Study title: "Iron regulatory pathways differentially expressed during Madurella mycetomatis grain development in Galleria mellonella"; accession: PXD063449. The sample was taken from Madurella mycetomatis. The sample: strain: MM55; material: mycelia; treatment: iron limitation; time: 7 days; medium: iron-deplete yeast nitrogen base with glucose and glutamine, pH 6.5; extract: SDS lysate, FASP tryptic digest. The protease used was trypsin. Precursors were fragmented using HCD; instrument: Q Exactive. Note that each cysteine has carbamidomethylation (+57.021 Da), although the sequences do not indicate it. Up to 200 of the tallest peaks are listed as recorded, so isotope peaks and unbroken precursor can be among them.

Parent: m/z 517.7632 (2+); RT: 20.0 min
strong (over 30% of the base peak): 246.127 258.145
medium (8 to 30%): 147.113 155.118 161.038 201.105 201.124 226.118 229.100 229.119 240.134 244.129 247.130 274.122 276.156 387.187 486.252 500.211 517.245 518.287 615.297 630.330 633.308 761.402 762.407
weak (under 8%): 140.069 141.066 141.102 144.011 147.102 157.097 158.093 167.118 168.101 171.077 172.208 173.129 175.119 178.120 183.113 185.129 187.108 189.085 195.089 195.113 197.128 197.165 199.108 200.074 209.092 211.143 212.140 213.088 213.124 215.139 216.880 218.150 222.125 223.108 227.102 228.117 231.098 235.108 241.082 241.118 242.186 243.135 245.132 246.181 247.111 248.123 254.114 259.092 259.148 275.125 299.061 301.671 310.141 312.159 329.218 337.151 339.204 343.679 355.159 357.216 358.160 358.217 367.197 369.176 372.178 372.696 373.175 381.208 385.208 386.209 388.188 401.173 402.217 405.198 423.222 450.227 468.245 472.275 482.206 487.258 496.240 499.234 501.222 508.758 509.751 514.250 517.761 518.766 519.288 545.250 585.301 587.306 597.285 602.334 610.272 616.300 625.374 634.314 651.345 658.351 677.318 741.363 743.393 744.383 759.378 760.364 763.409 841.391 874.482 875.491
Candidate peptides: {"CLKDLEEK": "99%"}
PTMs: only the fixed ones | Formula: C43H75N11O16S | Calculated monoisotopic mass: 1033.5114 Da | Bond coverage: 6 of 7 | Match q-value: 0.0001 | Taxon: Madurella mycetomatis | Observed mass: 1033.512 Da | Stretches of unproven order: D4-L5
Peak annotations: y1 = 147.113, y2 = 276.156, y3 = 405.198, y5 = 633.308, y6 = 761.402, y6(2+) = 381.208, y7 = 874.482, b2 = 274.122, b3 = 402.217, b5 = 630.330, b6 = 759.378, y2-18 = 258.145, y3-18 = 387.187, y5-18 = 615.297, y6-18 = 743.393, y6-17 = 744.383, y6-17(2+) = 372.696, b4-18 = 499.234, b4-17 = 500.211, b6-18 = 741.363, a2 = 246.127, a5 = 602.334, p-18(2+) = 508.758, p(2+) = 517.761, int DL-28 = 201.124, int LE-28 = 215.139, int DL = 229.119, int EE-28 = 231.098, int EE-18 = 241.082, int LK = 242.186, int LE = 243.135, int KD = 244.129, int EE = 259.092, int LKD = 357.216, int DLE = 358.160, int LEE = 372.178, int KD iso1 = 245.132, a2 iso1 = 247.130, y2-18 iso1 = 259.148, b2 iso1 = 275.125, int LKD iso1 = 358.217, y3-18 iso1 = 388.188, y5-18 iso1 = 616.300, y5 iso1 = 634.314, y6 iso1 = 762.407, y6 iso2 = 763.409, y7 iso1 = 875.491